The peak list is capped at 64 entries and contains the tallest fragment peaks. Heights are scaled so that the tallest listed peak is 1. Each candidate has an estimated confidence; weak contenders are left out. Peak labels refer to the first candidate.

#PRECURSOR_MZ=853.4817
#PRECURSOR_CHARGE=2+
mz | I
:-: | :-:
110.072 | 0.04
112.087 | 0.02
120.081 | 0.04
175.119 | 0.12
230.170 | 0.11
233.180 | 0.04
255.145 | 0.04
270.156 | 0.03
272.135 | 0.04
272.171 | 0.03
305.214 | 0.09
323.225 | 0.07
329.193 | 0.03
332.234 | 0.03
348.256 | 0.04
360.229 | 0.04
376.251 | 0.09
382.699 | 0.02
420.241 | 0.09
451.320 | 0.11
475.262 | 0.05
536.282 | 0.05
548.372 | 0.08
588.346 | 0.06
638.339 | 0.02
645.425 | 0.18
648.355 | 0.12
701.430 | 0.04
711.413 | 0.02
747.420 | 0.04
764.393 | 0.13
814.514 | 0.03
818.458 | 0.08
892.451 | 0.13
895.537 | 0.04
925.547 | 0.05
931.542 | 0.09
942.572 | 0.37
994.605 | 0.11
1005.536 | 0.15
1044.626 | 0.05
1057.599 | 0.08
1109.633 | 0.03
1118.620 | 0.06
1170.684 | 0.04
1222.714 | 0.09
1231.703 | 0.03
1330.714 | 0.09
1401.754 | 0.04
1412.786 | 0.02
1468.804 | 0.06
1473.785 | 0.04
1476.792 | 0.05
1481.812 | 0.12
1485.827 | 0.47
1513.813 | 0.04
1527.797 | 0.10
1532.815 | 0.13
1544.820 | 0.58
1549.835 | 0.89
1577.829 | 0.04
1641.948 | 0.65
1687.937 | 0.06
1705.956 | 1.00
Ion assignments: {"175.119": "y1 +R", "475.262": "y4 +SVN", "588.346": "y5 +L", "701.430": "y6 +I", "814.514": "y7 +L", "942.572": "y8 +Q", "1057.599": "y9 +D", "1170.684": "y10 +L", "1330.714": "y11 +C(cam)", "376.251": "b1 +(tmtpro)-A", "536.282": "b2 +C(cam)", "764.393": "b4 +LD", "892.451": "b5 +Q", "1005.536": "b6 +L", "1118.620": "b7 +I", "1231.703": "b8 +L", "272.135": "y2-NH3", "925.547": "y8-NH3", "348.256": "a1", "1705.956": "precursor", "112.087": "imm R-NH3", "305.214": "intact tag"}
Ranking:
* (tmtpro)-AC(cam)LDQLILSVNR	very strong, 99%
Calculated mass: 1704.9517 Da
Matched intensity: 36%
Bond coverage: 9 of 11
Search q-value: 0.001
From protein: PDZ and LIM domain protein 4 (PDLIM4, A0A9F2R0F8)
Species: Python bivittatus
Observed mass: 1704.949 Da
Residues whose order the peaks leave open: S9-N11

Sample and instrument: Sample: Python bivittatus. The sample: material: heart ventricle tissue; mixed: pooled feeding timepoints (TMT multiplex). Proteins were subjected to digestion with trypsin. Spectra were acquired on Q Exactive HF-X. Fragment peaks have been charge-reduced to 1+ wherever their charge could be determined.